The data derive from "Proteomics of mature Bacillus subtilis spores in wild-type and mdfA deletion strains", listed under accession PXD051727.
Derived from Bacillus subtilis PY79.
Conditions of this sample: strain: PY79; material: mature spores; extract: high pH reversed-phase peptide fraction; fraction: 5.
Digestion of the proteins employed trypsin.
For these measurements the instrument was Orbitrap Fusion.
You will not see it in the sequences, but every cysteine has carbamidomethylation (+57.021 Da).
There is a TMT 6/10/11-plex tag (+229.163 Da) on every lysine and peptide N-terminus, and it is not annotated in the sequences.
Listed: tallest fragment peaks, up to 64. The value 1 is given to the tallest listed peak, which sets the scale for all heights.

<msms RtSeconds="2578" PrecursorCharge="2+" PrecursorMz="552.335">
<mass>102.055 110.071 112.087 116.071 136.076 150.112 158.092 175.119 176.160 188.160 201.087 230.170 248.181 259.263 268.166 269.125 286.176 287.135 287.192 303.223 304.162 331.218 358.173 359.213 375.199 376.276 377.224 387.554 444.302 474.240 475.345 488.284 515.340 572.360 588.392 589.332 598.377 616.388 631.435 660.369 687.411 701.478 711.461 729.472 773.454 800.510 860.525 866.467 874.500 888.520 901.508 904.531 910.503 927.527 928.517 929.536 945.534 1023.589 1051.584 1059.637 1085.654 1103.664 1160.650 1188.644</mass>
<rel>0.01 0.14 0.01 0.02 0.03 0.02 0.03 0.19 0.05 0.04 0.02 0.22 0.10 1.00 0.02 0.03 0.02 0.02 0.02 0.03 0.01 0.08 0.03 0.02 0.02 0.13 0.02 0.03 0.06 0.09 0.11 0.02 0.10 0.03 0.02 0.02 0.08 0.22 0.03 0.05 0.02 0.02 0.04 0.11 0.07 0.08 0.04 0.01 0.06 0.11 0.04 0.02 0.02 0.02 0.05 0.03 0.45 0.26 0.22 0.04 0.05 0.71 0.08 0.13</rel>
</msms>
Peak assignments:
| m/z | ion |
|---|---|
| 175.119 | y1 |
| 304.162 | y2 |
| 375.199 | y3 |
| 488.284 | y4 |
| 589.332 | y5 |
| 660.369 | y6 |
| 773.454 | y7 |
| 331.218 | b1 |
| 444.302 | b2 |
| 515.340 | b3 |
| 616.388 | b4 |
| 729.472 | b5 |
| 800.510 | b6 |
| 158.092 | y1-NH3 |
| 287.135 | y2-NH3 |
| 358.173 | y3-NH3 |
| 598.377 | b4-H2O |
| 711.461 | b5-H2O |
| 303.223 | a1 |
| 588.392 | a4 |
| 701.478 | a5 |
| 1103.664 | prec |
| 268.166 | LAT-H2O internal |
| 286.176 | LAT internal |
| 102.055 | imm. E |
| 112.087 | imm. R-NH3 |
| 230.170 | whole tag |
ID: TLATLAER
Assignment confidence: 0.99
Molecular formula: C45[13C]4H87N12[15N]O15
Theoretical neutral mass: 1102.6549 Da
Share of listed intensity explained: 39%
Cleavages seen: 7 of 7
Neutral mass: 1102.655 Da